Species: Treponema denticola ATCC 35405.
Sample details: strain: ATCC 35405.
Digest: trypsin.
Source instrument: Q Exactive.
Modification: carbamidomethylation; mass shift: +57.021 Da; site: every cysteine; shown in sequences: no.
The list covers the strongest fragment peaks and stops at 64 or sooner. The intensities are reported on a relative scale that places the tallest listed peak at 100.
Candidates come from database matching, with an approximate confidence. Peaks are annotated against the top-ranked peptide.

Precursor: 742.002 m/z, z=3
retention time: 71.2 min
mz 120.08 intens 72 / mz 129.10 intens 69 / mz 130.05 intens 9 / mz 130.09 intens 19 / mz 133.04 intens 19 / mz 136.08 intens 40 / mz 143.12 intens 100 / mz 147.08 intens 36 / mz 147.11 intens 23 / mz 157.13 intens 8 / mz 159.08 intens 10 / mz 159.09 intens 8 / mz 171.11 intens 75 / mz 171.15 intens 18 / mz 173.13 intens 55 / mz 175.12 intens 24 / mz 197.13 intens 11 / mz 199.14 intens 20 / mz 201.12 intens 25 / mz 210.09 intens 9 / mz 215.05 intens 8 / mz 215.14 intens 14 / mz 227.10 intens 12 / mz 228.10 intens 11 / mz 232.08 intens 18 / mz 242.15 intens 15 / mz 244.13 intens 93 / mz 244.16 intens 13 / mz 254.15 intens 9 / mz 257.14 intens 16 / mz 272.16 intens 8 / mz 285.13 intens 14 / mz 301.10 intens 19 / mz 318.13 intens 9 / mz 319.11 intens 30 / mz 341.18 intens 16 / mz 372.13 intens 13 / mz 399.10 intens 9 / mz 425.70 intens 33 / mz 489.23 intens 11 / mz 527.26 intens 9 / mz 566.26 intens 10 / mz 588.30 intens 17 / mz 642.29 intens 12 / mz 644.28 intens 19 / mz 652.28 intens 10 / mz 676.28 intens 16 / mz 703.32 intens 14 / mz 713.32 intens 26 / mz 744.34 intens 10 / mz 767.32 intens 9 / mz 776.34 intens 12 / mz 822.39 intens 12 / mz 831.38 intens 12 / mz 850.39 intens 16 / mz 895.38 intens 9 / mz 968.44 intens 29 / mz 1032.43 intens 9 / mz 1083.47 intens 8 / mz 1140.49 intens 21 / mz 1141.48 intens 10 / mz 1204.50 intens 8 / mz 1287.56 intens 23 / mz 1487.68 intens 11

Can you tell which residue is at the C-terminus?
It is arginine (R).

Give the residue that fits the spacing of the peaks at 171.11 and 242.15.
Subtraction gives 71.04, which matches the residue mass of alanine (A) (71.04).

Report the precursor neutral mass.
2222.984 Da. Working: subtract the proton mass 1.00728 from the m/z, then multiply by 3.

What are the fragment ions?
175.12 [y1 +R], 652.28 [y5], 767.32 [y6 +D], 895.38 [y7 +Q], 1032.43 [y8 +H], 1204.50 [y10 +GD], 676.28 [y11^2+ +F], 776.34 [y13^2+ +SI], 171.11 [b2 +AV], 242.15 [b3 +A], 318.13 [y2-17], 489.23 [y4-64], 588.30 [y5-64], 703.32 [y6-64], 831.38 [y7-64], 968.44 [y8-64], 1083.47 [y9-64], 1140.49 [y10-64], 1287.56 [y11-64], 644.28 [y11-64^2+], 1487.68 [y13-64], 744.34 [y13-64^2+], 143.12 [a2], 254.15 [internal SAL-18], 272.16 [internal SAL], 301.10 [internal ACS-18], 319.11 [internal ACS], 120.08 [immonium F], 133.04 [immonium C(cam)]

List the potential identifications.
AVACSALSIFGDHQDVM[+15.9949]ACR, firm, 99%

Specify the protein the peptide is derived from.
Pyruvate ferredoxin/flavodoxin oxidoreductase family protein (TDE_0665, Q73PY0), residues 117 to 136.